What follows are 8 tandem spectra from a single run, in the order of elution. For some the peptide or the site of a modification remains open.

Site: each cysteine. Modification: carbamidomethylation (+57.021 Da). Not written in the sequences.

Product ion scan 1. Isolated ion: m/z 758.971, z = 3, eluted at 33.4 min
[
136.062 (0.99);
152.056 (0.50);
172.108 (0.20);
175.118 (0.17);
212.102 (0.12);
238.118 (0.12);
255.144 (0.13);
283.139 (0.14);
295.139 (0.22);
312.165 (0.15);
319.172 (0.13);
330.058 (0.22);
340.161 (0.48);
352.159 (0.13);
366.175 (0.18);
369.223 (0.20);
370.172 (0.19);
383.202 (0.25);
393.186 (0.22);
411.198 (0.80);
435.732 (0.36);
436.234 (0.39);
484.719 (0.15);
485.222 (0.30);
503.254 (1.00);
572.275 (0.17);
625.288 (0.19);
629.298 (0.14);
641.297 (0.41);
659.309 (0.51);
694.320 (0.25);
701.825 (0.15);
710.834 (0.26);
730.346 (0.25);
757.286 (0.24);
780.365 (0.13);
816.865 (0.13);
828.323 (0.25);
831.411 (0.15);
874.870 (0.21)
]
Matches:
1. GGPGAAPGGASPASSS[Phospho]SAASS[Phospho]PSSGR (unlikely, 25%)
2. GGPGAAPGGASPASSSS[Phospho]AASS[Phospho]PSSGR (unlikely, 20%)
3. GGPGAAPGGASPASS[Phospho]SSAASS[Phospho]PSSGR (unlikely, 20%)
4. GGPGAAPGGASPAS[Phospho]SSSAASS[Phospho]PSSGR (unlikely, 10%)
Precursor neutral mass: 2273.891 Da
Peaks accounted for for the first candidate:
[
136.062 (0.99) unassigned;
152.056 (0.50) unassigned;
172.108 (0.20) unassigned;
175.118 (0.17) y1;
212.102 (0.12) b3;
238.118 (0.12) unassigned;
255.144 (0.13) unassigned;
283.139 (0.14) GPGA internal;
295.139 (0.22) unassigned;
312.165 (0.15) a5;
319.172 (0.13) y3;
330.058 (0.22) unassigned;
340.161 (0.48) b5;
352.159 (0.13) unassigned;
366.175 (0.18) unassigned;
369.223 (0.20) unassigned;
370.172 (0.19) PGGAS internal;
383.202 (0.25) a6;
393.186 (0.22) b6-H2O;
411.198 (0.80) b6;
435.732 (0.36) unassigned;
436.234 (0.39) unassigned;
484.719 (0.15) unassigned;
485.222 (0.30) unassigned;
503.254 (1.00) y5;
572.275 (0.17) y6-H3PO4;
625.288 (0.19) unassigned;
629.298 (0.14) unassigned;
641.297 (0.41) unassigned;
659.309 (0.51) y7-H3PO4;
694.320 (0.25) unassigned;
701.825 (0.15) unassigned;
710.834 (0.26) unassigned;
730.346 (0.25) y8-H3PO4;
757.286 (0.24) y7;
780.365 (0.13) b11;
816.865 (0.13) unassigned;
828.323 (0.25) y8;
831.411 (0.15) unassigned;
874.870 (0.21) unassigned
]

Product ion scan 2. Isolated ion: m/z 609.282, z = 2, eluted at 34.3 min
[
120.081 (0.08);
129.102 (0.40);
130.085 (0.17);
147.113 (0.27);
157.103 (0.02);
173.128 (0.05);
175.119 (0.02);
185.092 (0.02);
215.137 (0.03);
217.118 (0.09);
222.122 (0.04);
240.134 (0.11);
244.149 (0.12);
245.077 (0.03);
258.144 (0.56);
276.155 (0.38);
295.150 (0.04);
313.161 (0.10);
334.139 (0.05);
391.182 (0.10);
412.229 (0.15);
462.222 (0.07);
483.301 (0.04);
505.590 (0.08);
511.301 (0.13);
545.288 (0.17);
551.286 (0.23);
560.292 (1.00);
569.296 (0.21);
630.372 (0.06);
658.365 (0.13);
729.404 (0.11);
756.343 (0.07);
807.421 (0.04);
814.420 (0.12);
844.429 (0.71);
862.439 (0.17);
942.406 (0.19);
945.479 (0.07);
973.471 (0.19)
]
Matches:
1. RSS[Phospho]VVFADEK (likely, 65%)
2. RS[Phospho]SVVFADEK (unlikely, 35%)
Precursor neutral mass: 1216.549 Da
Peaks accounted for for the first candidate:
[
120.081 (0.08) imm. F;
129.102 (0.40) y1-H2O;
130.085 (0.17) y1-NH3;
147.113 (0.27) y1;
157.103 (0.02) unassigned;
173.128 (0.05) unassigned;
175.119 (0.02) unassigned;
185.092 (0.02) unassigned;
215.137 (0.03) unassigned;
217.118 (0.09) unassigned;
222.122 (0.04) unassigned;
240.134 (0.11) unassigned;
244.149 (0.12) unassigned;
245.077 (0.03) DE internal;
258.144 (0.56) y2-H2O;
276.155 (0.38) y2;
295.150 (0.04) unassigned;
313.161 (0.10) b3-H3PO4;
334.139 (0.05) FAD internal;
391.182 (0.10) y3;
412.229 (0.15) b4-H3PO4;
462.222 (0.07) y4;
483.301 (0.04) unassigned;
505.590 (0.08) unassigned;
511.301 (0.13) b5-H3PO4;
545.288 (0.17) unassigned;
551.286 (0.23) unassigned;
560.292 (1.00) precursor-H3PO4++;
569.296 (0.21) unassigned;
630.372 (0.06) unassigned;
658.365 (0.13) b6-H3PO4;
729.404 (0.11) b7-H3PO4;
756.343 (0.07) b6;
807.421 (0.04) y7;
814.420 (0.12) unassigned;
844.429 (0.71) b8-H3PO4;
862.439 (0.17) unassigned;
942.406 (0.19) b8;
945.479 (0.07) unassigned;
973.471 (0.19) b9-H3PO4
]

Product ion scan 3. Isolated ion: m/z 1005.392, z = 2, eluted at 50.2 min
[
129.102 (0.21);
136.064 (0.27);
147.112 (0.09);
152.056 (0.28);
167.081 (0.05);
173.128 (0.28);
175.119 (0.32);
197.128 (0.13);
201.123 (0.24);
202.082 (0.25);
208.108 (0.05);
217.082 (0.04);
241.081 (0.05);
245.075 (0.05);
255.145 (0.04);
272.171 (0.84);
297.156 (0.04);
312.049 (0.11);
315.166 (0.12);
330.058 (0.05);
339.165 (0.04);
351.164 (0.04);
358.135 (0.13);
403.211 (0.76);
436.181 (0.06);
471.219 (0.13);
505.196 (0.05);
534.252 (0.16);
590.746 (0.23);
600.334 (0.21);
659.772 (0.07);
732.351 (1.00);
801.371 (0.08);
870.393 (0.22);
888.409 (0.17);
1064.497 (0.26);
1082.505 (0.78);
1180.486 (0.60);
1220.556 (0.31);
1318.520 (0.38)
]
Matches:
1. SLNS[Phospho]SSSSPPSS[Phospho]PTMMPR (unlikely, 30%)
2. SLNSS[Phospho]SSSPPSS[Phospho]PTMMPR (unlikely, 30%)
3. SLNSSS[Phospho]SSPPSS[Phospho]PTMMPR (unlikely, 20%)
4. SLNSSSSS[Phospho]PPSS[Phospho]PTMMPR (unlikely, 10%)
Precursor neutral mass: 2008.769 Da
Peaks accounted for for the first candidate:
[
129.102 (0.21) unassigned;
136.064 (0.27) unassigned;
147.112 (0.09) unassigned;
152.056 (0.28) unassigned;
167.081 (0.05) unassigned;
173.128 (0.28) a2;
175.119 (0.32) y1;
197.128 (0.13) unassigned;
201.123 (0.24) b2;
202.082 (0.25) unassigned;
208.108 (0.05) unassigned;
217.082 (0.04) unassigned;
241.081 (0.05) unassigned;
245.075 (0.05) unassigned;
255.145 (0.04) y2-NH3;
272.171 (0.84) y2;
297.156 (0.04) b3-H2O;
312.049 (0.11) unassigned;
315.166 (0.12) b3;
330.058 (0.05) unassigned;
339.165 (0.04) unassigned;
351.164 (0.04) unassigned;
358.135 (0.13) unassigned;
403.211 (0.76) y3;
436.181 (0.06) unassigned;
471.219 (0.13) b5-H3PO4;
505.196 (0.05) unassigned;
534.252 (0.16) y4;
590.746 (0.23) y10++;
600.334 (0.21) unassigned;
659.772 (0.07) unassigned;
732.351 (1.00) y6;
801.371 (0.08) y7-H3PO4;
870.393 (0.22) unassigned;
888.409 (0.17) y8-H3PO4;
1064.497 (0.26) unassigned;
1082.505 (0.78) y10-H3PO4;
1180.486 (0.60) y10;
1220.556 (0.31) unassigned;
1318.520 (0.38) unassigned
]

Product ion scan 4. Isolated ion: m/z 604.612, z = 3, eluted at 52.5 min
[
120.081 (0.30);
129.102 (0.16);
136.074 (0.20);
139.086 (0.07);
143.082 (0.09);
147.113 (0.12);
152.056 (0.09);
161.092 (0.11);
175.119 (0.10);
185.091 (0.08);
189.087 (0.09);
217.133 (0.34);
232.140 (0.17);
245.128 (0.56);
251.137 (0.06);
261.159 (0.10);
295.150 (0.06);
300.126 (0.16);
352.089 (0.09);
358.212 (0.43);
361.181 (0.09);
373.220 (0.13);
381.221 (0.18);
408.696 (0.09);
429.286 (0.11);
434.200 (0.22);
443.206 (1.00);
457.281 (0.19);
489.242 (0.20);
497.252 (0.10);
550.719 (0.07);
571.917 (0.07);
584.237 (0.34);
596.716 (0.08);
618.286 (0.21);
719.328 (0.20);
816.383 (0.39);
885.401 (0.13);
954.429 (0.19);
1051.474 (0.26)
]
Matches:
1. STPFIVPSS[Phospho]PTEQEGR (probable, 95%)
Bond coverage: 9 of 15; Precursor neutral mass: 1810.814 Da; Residues the ladder does not order: S1-T2, P3-V6, P7-S9
Peaks accounted for:
[
120.081 (0.30) imm. F;
129.102 (0.16) unassigned;
136.074 (0.20) unassigned;
139.086 (0.07) unassigned;
143.082 (0.09) unassigned;
147.113 (0.12) unassigned;
152.056 (0.09) unassigned;
161.092 (0.11) a2;
175.119 (0.10) y1;
185.091 (0.08) PS internal;
189.087 (0.09) b2;
217.133 (0.34) PF-CO internal;
232.140 (0.17) y2;
245.128 (0.56) PF internal;
251.137 (0.06) unassigned;
261.159 (0.10) FI internal;
295.150 (0.06) unassigned;
300.126 (0.16) unassigned;
352.089 (0.09) PSS[Phospho] internal;
358.212 (0.43) PFI internal;
361.181 (0.09) y3;
373.220 (0.13) unassigned;
381.221 (0.18) unassigned;
408.696 (0.09) y7++;
429.286 (0.11) unassigned;
434.200 (0.22) unassigned;
443.206 (1.00) y8-H3PO4++;
457.281 (0.19) PFIV internal;
489.242 (0.20) y4;
497.252 (0.10) unassigned;
550.719 (0.07) unassigned;
571.917 (0.07) unassigned;
584.237 (0.34) y10++;
596.716 (0.08) unassigned;
618.286 (0.21) y5;
719.328 (0.20) y6;
816.383 (0.39) y7;
885.401 (0.13) y8-H3PO4;
954.429 (0.19) unassigned;
1051.474 (0.26) unassigned
]

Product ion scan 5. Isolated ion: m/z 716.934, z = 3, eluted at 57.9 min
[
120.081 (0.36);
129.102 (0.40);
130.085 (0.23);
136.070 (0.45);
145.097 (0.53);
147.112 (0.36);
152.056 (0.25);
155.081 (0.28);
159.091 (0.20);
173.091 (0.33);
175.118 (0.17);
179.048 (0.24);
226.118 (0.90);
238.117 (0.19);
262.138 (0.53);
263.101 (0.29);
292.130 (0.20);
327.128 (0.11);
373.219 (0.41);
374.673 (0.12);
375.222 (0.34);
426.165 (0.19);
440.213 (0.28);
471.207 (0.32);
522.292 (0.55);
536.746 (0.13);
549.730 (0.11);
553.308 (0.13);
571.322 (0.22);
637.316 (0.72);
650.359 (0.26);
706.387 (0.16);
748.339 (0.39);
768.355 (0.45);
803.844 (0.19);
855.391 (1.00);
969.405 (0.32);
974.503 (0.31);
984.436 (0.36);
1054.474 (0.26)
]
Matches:
1. ATS[Phospho]SHFS[Phospho]ASEESMDFLDK (unlikely, 20%)
2. ATSS[Phospho]HFS[Phospho]ASEESMDFLDK (unlikely, 20%)
3. ATSSHFS[Phospho]AS[Phospho]EESMDFLDK (unlikely, 15%)
4. ATS[Phospho]SHFSAS[Phospho]EESMDFLDK (unlikely, 10%)
Precursor neutral mass: 2147.780 Da
Peaks accounted for for the first candidate:
[
120.081 (0.36) imm. F;
129.102 (0.40) y1-H2O;
130.085 (0.23) y1-NH3;
136.070 (0.45) unassigned;
145.097 (0.53) a2;
147.112 (0.36) y1;
152.056 (0.25) unassigned;
155.081 (0.28) b2-H2O;
159.091 (0.20) unassigned;
173.091 (0.33) b2;
175.118 (0.17) unassigned;
179.048 (0.24) unassigned;
226.118 (0.90) unassigned;
238.117 (0.19) unassigned;
262.138 (0.53) y2;
263.101 (0.29) DF internal;
292.130 (0.20) unassigned;
327.128 (0.11) unassigned;
373.219 (0.41) unassigned;
374.673 (0.12) unassigned;
375.222 (0.34) y3;
426.165 (0.19) unassigned;
440.213 (0.28) unassigned;
471.207 (0.32) unassigned;
522.292 (0.55) y4;
536.746 (0.13) unassigned;
549.730 (0.11) unassigned;
553.308 (0.13) unassigned;
571.322 (0.22) unassigned;
637.316 (0.72) y5;
650.359 (0.26) unassigned;
706.387 (0.16) unassigned;
748.339 (0.39) unassigned;
768.355 (0.45) y6;
803.844 (0.19) unassigned;
855.391 (1.00) y7;
969.405 (0.32) unassigned;
974.503 (0.31) unassigned;
984.436 (0.36) y8;
1054.474 (0.26) unassigned
]

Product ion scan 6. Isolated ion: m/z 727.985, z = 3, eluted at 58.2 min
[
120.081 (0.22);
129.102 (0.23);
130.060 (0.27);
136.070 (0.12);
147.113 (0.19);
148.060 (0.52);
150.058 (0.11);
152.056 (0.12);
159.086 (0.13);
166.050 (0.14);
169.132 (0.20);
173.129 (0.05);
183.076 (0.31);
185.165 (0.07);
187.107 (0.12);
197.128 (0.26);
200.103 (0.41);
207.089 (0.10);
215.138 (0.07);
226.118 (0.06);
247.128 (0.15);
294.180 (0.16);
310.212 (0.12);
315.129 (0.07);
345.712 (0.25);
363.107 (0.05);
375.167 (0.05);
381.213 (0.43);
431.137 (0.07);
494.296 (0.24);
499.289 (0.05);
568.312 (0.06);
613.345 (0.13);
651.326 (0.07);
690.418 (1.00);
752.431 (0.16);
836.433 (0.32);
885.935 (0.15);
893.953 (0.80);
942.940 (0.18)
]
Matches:
1. AQDTIS[Phospho]RGSDDS[Phospho]VPVISFK (unlikely, 20%)
2. AQDTISRGS[Phospho]DDS[Phospho]VPVISFK (unlikely, 15%)
3. AQDTIS[Phospho]RGS[Phospho]DDSVPVISFK (unlikely, 15%)
4. AQDT[Phospho]ISRGSDDS[Phospho]VPVISFK (unlikely, 15%)
Precursor neutral mass: 2180.933 Da
Peaks accounted for for the first candidate:
[
120.081 (0.22) imm. F;
129.102 (0.23) y1-H2O;
130.060 (0.27) unassigned;
136.070 (0.12) unassigned;
147.113 (0.19) y1;
148.060 (0.52) unassigned;
150.058 (0.11) unassigned;
152.056 (0.12) unassigned;
159.086 (0.13) unassigned;
166.050 (0.14) unassigned;
169.132 (0.20) VP-CO internal;
173.129 (0.05) unassigned;
183.076 (0.31) b2-NH3;
185.165 (0.07) unassigned;
187.107 (0.12) unassigned;
197.128 (0.26) VP internal;
200.103 (0.41) b2;
207.089 (0.10) unassigned;
215.138 (0.07) TI internal;
226.118 (0.06) unassigned;
247.128 (0.15) unassigned;
294.180 (0.16) y2;
310.212 (0.12) PVI internal;
315.129 (0.07) b3;
345.712 (0.25) y6++;
363.107 (0.05) unassigned;
375.167 (0.05) unassigned;
381.213 (0.43) y3;
431.137 (0.07) unassigned;
494.296 (0.24) y4;
499.289 (0.05) unassigned;
568.312 (0.06) unassigned;
613.345 (0.13) unassigned;
651.326 (0.07) unassigned;
690.418 (1.00) y6;
752.431 (0.16) unassigned;
836.433 (0.32) unassigned;
885.935 (0.15) unassigned;
893.953 (0.80) unassigned;
942.940 (0.18) y17-H3PO4++
]

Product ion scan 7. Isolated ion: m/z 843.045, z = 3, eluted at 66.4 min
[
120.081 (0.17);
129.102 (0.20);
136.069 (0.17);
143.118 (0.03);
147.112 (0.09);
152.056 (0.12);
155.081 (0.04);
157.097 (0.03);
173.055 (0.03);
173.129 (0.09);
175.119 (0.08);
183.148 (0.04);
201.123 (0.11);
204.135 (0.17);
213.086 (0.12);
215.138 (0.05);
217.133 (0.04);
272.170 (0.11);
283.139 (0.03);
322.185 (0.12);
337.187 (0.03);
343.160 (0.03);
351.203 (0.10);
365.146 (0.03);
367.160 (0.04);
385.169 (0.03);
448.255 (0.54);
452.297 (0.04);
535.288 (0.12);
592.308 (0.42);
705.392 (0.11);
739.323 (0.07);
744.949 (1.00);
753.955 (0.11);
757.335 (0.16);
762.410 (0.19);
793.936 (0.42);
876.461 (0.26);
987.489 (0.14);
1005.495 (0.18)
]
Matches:
1. SLDS[Phospho]PTSSPDLGDGLENGLGSPFGK (possible, 50%)
2. SLDSPTSS[Phospho]PDLGDGLENGLGSPFGK (unlikely, 30%)
3. SLDSPTS[Phospho]SPDLGDGLENGLGSPFGK (unlikely, 10%)
Precursor neutral mass: 2526.113 Da
Peaks accounted for for the first candidate:
[
120.081 (0.17) imm. F;
129.102 (0.20) y1-H2O;
136.069 (0.17) unassigned;
143.118 (0.03) unassigned;
147.112 (0.09) y1;
152.056 (0.12) unassigned;
155.081 (0.04) unassigned;
157.097 (0.03) unassigned;
173.055 (0.03) GD internal;
173.129 (0.09) a2;
175.119 (0.08) unassigned;
183.148 (0.04) unassigned;
201.123 (0.11) b2;
204.135 (0.17) y2;
213.086 (0.12) PD internal;
215.138 (0.05) unassigned;
217.133 (0.04) unassigned;
272.170 (0.11) unassigned;
283.139 (0.03) unassigned;
322.185 (0.12) unassigned;
337.187 (0.03) unassigned;
343.160 (0.03) LGDG internal;
351.203 (0.10) y3;
365.146 (0.03) unassigned;
367.160 (0.04) unassigned;
385.169 (0.03) b4-H3PO4;
448.255 (0.54) y4;
452.297 (0.04) unassigned;
535.288 (0.12) y5;
592.308 (0.42) y6;
705.392 (0.11) y7;
739.323 (0.07) unassigned;
744.949 (1.00) unassigned;
753.955 (0.11) unassigned;
757.335 (0.16) b8-H3PO4;
762.410 (0.19) y8;
793.936 (0.42) unassigned;
876.461 (0.26) y9;
987.489 (0.14) y10-H2O;
1005.495 (0.18) y10
]

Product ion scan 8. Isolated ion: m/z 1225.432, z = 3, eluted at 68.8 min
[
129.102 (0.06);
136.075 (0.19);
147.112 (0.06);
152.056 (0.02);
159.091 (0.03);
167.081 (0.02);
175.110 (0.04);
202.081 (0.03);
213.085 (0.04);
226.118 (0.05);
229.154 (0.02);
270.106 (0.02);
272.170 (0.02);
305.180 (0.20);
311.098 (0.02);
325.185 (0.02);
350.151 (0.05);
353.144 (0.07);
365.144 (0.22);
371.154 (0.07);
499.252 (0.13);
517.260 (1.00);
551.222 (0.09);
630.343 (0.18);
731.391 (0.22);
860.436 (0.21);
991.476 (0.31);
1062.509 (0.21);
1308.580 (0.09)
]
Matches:
1. NSYWQCS[Phospho]ECDQAGSS[Phospho]DMEADMAMETLPDGTK (unlikely, 30%)
2. NSYWQCS[Phospho]ECDQAGS[Phospho]SDMEADMAMETLPDGTK (unlikely, 30%)
3. NSYWQCSECDQAGS[Phospho]S[Phospho]DMEADMAMETLPDGTK (unlikely, 25%)
Precursor neutral mass: 3673.274 Da
Peaks accounted for for the first candidate:
[
129.102 (0.06) y1-H2O;
136.075 (0.19) imm. Y;
147.112 (0.06) y1;
152.056 (0.02) unassigned;
159.091 (0.03) imm. W;
167.081 (0.02) unassigned;
175.110 (0.04) unassigned;
202.081 (0.03) b2;
213.085 (0.04) PD internal;
226.118 (0.05) unassigned;
229.154 (0.02) unassigned;
270.106 (0.02) PDG internal;
272.170 (0.02) unassigned;
305.180 (0.20) y3;
311.098 (0.02) unassigned;
325.185 (0.02) unassigned;
350.151 (0.05) YW internal;
353.144 (0.07) unassigned;
365.144 (0.22) b3;
371.154 (0.07) PDGT internal;
499.252 (0.13) y5-H2O;
517.260 (1.00) y5;
551.222 (0.09) b4;
630.343 (0.18) y6;
731.391 (0.22) y7;
860.436 (0.21) y8;
991.476 (0.31) y9;
1062.509 (0.21) y10;
1308.580 (0.09) y12
]

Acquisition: The biological source of the sample is Homo sapiens. Proteomic and phosphoproteomic profiling of a panel of AML, esophageal and hepatocellular carcinoma cell lines, each grown in three independent cultures, to train a machine learning model that ranks anti-cancer drugs by efficacy. Runs are basal profiles without drug treatment. Sample details: material: cancer cell line. Enzyme: trypsin. Measured on Q Exactive Plus.